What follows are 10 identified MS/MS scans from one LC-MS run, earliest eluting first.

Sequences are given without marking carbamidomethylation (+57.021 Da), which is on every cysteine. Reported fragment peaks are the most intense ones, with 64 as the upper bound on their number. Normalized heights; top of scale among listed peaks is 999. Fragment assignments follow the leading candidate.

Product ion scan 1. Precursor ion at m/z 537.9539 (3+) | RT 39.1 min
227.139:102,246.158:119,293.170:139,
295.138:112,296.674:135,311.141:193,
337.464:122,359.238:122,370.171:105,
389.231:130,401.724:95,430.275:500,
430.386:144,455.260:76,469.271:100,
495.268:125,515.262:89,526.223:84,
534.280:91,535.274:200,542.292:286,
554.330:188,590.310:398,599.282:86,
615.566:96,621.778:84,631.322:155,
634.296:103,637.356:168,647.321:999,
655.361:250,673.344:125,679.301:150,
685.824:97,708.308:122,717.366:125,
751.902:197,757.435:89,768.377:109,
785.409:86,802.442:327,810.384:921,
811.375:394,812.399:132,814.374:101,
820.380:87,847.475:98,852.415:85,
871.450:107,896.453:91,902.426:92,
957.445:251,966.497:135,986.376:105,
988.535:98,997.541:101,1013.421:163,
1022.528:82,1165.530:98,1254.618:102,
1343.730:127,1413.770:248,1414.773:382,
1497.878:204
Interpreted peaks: 246.158 y2 | 359.238 y3 | 430.275 y4 | 590.310 y5 | 647.321 y6 | 810.384 y7 | 957.445 y8 | 685.824 y12++ | 554.330 b5 | 655.361 b6 | 802.442 b7 | 401.724 b7++ | 1022.528 b9 | 637.356 b6-H2O | 785.409 b7-NH3 | 1165.530 b10-NH3
Proposed sequence: IKPSQTFYGCALAR
Posterior probability: 90%

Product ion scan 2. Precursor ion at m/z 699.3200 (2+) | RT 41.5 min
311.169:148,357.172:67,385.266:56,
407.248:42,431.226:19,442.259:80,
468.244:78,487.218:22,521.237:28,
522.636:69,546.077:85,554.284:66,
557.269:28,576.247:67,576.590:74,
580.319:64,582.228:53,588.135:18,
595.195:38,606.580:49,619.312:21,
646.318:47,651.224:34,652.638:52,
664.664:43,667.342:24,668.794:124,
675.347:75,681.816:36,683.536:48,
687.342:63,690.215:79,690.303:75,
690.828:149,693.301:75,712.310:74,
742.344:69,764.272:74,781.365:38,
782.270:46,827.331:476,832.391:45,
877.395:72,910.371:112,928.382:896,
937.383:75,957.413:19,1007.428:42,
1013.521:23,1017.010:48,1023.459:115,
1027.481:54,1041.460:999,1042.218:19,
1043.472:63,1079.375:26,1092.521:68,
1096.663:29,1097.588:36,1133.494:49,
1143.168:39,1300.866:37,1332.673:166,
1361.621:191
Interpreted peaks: 468.244 y4 | 712.310 y6 | 827.331 y7 | 928.382 y8 | 1041.460 y9 | 521.237 y9++ | 357.172 b4 | 910.371 y8-H2O | 1023.459 y9-H2O | 690.303 precursor-H2O++
Proposed sequence: EAGVLTDDEFSSK
Posterior probability: 90%

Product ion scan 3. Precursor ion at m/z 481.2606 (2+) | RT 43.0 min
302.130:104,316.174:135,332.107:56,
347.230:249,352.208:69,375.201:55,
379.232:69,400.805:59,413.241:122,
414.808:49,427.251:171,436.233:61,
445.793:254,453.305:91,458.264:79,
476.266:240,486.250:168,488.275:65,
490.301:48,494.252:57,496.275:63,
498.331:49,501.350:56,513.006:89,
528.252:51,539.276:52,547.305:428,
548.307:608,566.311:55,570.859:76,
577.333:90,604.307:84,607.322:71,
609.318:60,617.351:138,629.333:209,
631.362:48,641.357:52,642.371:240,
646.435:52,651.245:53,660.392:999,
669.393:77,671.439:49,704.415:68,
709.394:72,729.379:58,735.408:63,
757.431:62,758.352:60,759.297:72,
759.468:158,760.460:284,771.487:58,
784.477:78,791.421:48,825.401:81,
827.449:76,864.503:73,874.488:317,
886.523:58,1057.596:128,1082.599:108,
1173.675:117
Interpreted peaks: 347.230 y3 | 476.266 y4 | 547.305 y5 | 660.392 y6 | 759.468 y7 | 874.488 y8 | 302.130 b3 | 486.250 b5 | 458.264 y4-H2O | 642.371 y6-H2O | 413.241 internal VLAE | 427.251 internal LAEL
Proposed sequence: SDVLAELSK
Posterior probability: 99%

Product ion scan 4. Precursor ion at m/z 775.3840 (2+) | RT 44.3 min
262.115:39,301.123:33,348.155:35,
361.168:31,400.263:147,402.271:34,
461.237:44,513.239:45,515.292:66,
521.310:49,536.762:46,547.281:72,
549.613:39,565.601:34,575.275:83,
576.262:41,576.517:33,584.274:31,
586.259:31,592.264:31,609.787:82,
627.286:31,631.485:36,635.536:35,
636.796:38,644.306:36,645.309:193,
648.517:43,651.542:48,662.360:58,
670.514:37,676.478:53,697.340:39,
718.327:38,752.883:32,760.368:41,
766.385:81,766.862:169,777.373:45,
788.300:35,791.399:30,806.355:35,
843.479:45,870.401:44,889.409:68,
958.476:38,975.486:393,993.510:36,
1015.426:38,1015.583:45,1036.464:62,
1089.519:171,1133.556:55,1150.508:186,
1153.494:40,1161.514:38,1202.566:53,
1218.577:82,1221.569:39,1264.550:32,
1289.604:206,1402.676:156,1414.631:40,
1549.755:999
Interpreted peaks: 400.263 y3 | 515.292 y4 | 662.360 y5 | 791.399 y6 | 975.486 y8 | 1089.519 y9 | 1218.577 y10 | 609.787 y10++ | 1289.604 y11 | 645.309 y11++ | 1402.676 y12 | 461.237 b4 | 575.275 b5 | 1150.508 b10 | 958.476 y8-NH3 | 536.762 y9-NH3++ | 636.796 y11-NH3++ | 870.401 b8-H2O | 547.281 a5 | 766.385 precursor-H2O++ | 766.862 precursor-NH3++ | 1549.755 precursor
Proposed sequence: FLAENPSEFDPRK
Posterior probability: 99%

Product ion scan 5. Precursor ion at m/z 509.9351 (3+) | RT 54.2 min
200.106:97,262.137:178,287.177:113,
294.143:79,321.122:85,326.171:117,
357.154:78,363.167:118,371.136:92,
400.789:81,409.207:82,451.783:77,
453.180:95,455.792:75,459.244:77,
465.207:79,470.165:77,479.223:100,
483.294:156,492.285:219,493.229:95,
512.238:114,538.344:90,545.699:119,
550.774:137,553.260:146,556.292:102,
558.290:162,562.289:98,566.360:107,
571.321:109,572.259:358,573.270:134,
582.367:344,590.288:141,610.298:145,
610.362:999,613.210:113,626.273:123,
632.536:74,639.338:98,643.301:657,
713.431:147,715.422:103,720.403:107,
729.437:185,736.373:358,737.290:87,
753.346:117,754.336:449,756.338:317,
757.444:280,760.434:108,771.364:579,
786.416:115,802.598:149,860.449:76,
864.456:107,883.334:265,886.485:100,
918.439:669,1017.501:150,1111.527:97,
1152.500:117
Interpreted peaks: 262.137 y2 | 409.207 y3 | 643.301 y5 | 771.364 y6 | 918.439 y7 | 1017.501 y8 | 610.362 b6 | 757.444 b7 | 626.273 y5-NH3 | 753.346 y6-H2O | 754.336 y6-NH3 | 287.177 a3 | 582.367 a6 | 729.437 a7 | 363.167 internal QAY | 571.321 internal PVVFQ
Proposed sequence: GRTPVVFQAYFDK
Posterior probability: 99%

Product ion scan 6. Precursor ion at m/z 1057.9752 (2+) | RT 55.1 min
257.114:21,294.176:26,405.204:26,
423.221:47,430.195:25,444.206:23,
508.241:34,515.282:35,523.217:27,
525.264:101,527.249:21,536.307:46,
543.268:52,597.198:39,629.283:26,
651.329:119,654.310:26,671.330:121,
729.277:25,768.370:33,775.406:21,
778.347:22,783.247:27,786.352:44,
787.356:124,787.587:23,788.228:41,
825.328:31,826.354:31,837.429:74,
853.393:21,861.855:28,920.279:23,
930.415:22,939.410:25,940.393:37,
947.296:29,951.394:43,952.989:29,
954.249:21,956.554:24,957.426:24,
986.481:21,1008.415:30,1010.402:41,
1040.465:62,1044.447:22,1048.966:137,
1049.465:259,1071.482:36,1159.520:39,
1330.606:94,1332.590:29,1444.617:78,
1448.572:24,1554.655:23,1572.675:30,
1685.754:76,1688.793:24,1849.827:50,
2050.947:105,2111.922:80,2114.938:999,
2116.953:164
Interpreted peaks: 294.176 y2 | 423.221 y3 | 536.307 y4 | 651.329 y5 | 837.429 y7 | 1071.482 y9 | 1444.617 y13 | 1572.675 y14 | 1685.754 y15 | 430.195 b4 | 543.268 b5 | 671.330 b6 | 786.352 b7 | 957.426 b9 | 1044.447 b10 | 405.204 y3-H2O | 527.249 y9-H2O++ | 1554.655 y14-H2O | 525.264 b5-H2O | 654.310 b6-NH3 | 826.354 b8-NH3 | 939.410 b9-H2O | 940.393 b9-NH3 | 515.282 a5 | 1048.966 precursor-H2O++ | 1049.465 precursor-NH3++ | 2114.938 precursor | 444.206 internal DNTL
Proposed sequence: VDNTLQDGNSSM(+15.99)SVDLEFK
Posterior probability: 99%

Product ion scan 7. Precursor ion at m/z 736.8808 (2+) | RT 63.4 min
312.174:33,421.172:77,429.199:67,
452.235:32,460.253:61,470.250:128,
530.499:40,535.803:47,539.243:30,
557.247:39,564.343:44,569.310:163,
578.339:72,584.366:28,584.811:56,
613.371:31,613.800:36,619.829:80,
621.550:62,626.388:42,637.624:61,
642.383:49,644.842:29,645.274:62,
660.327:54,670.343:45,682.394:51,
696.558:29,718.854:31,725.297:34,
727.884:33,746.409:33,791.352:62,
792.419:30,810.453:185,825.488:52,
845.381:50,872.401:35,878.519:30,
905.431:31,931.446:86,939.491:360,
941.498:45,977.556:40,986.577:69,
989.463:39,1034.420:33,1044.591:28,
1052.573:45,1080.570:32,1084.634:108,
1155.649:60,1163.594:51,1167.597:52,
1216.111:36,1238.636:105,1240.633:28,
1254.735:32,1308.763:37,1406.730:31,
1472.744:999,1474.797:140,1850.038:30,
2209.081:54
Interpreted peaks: 470.250 y4 | 569.310 y5 | 682.394 y6 | 810.453 y7 | 939.491 y8 | 1052.573 y9 | 1167.597 y10 | 1238.636 y11 | 619.829 y11++ | 421.172 b4 | 791.352 b7 | 452.235 y4-H2O | 645.274 b6-H2O | 1472.744 precursor
Proposed sequence: SFADIEQIVTHGR
Posterior probability: 99%

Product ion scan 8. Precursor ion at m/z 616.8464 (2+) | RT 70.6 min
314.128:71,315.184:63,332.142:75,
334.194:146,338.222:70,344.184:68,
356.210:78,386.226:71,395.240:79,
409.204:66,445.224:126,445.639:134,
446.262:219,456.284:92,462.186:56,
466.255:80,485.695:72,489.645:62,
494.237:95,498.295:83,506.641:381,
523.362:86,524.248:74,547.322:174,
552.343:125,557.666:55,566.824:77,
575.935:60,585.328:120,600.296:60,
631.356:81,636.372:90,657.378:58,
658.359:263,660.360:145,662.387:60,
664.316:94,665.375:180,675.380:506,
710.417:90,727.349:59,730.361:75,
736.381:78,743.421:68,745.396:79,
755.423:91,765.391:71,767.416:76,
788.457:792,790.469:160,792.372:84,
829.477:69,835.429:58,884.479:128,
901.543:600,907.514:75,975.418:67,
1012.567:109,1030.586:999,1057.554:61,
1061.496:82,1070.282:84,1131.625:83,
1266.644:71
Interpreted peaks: 547.322 y4 | 675.380 y5 | 788.457 y6 | 901.543 y7 | 1030.586 y8 | 1131.625 y9 | 332.142 b3 | 445.224 b4 | 657.378 y5-H2O | 658.359 y5-NH3 | 386.226 y6-NH3++ | 1012.567 y8-H2O | 314.128 b3-H2O
Proposed sequence: TTELLQTLWK
Posterior probability: 99%

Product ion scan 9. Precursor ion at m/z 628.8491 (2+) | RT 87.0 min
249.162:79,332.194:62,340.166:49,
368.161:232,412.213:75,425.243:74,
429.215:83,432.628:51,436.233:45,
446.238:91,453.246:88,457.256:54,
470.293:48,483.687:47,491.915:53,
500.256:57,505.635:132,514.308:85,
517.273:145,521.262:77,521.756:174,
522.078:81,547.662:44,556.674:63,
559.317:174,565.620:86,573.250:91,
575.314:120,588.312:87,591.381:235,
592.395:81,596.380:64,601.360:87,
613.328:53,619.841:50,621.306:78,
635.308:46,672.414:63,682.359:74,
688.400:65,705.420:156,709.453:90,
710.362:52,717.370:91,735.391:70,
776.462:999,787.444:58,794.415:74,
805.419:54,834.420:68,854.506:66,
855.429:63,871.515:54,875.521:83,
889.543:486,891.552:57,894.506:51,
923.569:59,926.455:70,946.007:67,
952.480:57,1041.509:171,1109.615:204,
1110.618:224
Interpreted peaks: 591.381 y5 | 705.420 y6 | 776.462 y7 | 889.543 y8 | 1109.615 y10 | 368.161 b3 | 926.455 b8 | 1110.618 b10 | 688.400 y6-NH3 | 340.166 a3 | 619.841 precursor-H2O++ | 332.194 internal LFA | 446.238 internal ANLF
Proposed sequence: FGYIANLFALK
Posterior probability: 99%

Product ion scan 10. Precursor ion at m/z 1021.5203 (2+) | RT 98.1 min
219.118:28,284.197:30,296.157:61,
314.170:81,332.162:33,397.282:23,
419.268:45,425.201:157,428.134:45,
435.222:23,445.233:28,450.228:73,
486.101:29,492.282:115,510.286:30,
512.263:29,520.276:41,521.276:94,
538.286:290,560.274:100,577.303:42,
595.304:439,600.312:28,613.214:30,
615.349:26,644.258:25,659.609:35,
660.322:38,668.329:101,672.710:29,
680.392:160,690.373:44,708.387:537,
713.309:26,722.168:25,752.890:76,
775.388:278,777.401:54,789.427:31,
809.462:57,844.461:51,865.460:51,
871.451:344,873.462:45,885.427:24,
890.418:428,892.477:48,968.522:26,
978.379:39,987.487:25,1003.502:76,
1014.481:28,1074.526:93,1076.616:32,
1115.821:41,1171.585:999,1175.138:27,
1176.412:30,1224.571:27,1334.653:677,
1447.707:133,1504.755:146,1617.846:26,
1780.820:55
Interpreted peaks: 450.228 y4 | 775.388 y7 | 890.418 y8 | 1003.502 y9 | 1074.526 y10 | 1171.585 y11 | 1334.653 y12 | 1504.755 y14 | 752.890 y14++ | 1617.846 y15 | 296.157 b3 | 425.201 b4 | 538.286 b5 | 595.304 b6 | 708.387 b7 | 871.451 b8 | 660.322 y6-H2O | 520.276 b5-H2O | 577.303 b6-H2O | 690.373 b7-H2O | 510.286 a5 | 680.392 a7 | 284.197 internal LGI | 314.170 internal IAE
Proposed sequence: (-17.03)-QIAELGIYPAIDPLDSTSR
Posterior probability: 99%

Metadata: Digestion enzyme: trypsin. Mass spectrometer: timsTOF Pro.